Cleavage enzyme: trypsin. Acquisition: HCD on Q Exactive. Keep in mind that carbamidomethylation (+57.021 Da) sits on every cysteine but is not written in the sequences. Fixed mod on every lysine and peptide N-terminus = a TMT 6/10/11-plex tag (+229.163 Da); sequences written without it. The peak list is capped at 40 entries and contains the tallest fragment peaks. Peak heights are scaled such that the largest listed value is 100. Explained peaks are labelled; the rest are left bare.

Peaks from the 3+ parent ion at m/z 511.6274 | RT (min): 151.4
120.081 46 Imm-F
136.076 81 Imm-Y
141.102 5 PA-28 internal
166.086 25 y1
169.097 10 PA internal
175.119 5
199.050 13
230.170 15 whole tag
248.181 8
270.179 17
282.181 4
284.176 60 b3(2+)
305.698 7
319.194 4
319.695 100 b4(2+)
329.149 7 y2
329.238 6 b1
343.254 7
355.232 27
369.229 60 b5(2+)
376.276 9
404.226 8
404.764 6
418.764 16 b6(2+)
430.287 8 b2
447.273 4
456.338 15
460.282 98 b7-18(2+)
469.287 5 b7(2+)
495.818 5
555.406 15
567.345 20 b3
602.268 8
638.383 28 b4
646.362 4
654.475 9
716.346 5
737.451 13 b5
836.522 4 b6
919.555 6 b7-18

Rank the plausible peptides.
VTHAVVTVPAYF
P(correct): 0.99

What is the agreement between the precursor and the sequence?
Calculated m/z: 511.6273; error: +0.1 ppm.

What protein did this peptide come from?
Endoplasmic reticulum chaperone BiP (HSPA5, P11021), residues 165 to 176.